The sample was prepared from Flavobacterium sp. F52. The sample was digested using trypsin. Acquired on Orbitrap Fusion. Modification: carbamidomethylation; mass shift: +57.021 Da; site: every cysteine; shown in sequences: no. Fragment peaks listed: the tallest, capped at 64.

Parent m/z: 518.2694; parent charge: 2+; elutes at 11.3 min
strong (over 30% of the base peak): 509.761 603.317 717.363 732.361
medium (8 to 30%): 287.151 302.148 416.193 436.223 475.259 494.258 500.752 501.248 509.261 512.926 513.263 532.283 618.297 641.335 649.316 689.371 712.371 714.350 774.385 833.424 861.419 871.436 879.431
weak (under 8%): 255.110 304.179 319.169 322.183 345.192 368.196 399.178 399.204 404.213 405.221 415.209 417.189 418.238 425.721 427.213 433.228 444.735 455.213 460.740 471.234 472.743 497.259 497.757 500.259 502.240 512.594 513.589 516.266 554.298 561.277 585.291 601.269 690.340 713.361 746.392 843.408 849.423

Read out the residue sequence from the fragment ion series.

Precursor (2+) at m/z 518.2694: neutral mass 1034.524 Da.

The y ladder begins at 19.018 (water plus a proton) and is read from the C-terminus:
y(n) 319.169: +300.151 = a gap, not read here
y(n) 418.238: +99.069 = V
y(n) 475.259: +57.021 = G
y(n) 532.283: +57.024 = G
y(n) 603.317: +71.034 = A
y(n) 732.361: +129.044 = E
The whole peptide (MH+) lies 303.17 above the last y ion, matching a mass that would fit F + R

b series (read from the N-terminus; start 1.007, a proton):
b2 304.179: +303.172 = a mass that would fit F + R
b(n) 561.277: +257.098 = a mass that would fit A + W, or C(+57.02) + P, or E + Q
b(n) 618.297: +57.020 = G
b(n) 717.363: +99.066 = V
b(n) 774.385: +57.022 = G
b(n) 861.419: +87.034 = S
Difference between MH+ less water and the last b ion: 156.10 = R

Putting the steps together: (303.172 Da)EAGGVGSR. This is not a full sequence.

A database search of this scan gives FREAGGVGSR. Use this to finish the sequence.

303.172 Da is FR, whose residues add up to 303.170.
Its calculated mass is 1034.526 Da, and the precursor gives 1034.524.

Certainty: near certain
Annotated peaks: 732.361 y8 | 509.761 prec-17^2 | 603.317 y7 | 717.363 b7 | 287.151 b2-17 | 618.297 b6 | 532.283 y6 | 871.436 y9-17 | 509.261 prec-18^2 | 689.371 a7 | 774.385 b8 | 861.419 b9 | 302.148 y3-17 | 416.193 b3-17 | 475.259 y5 | 714.350 y8-18 | 833.424 a9 | 436.223 y9-17^2 | 405.221 a3 | 319.169 y3 | 304.179 b2 | 415.209 b3-18 | 418.238 y4 | 444.735 y9^2 | 601.269 b6-17 | 746.392 a8 | 843.408 b9-18 | 561.277 b5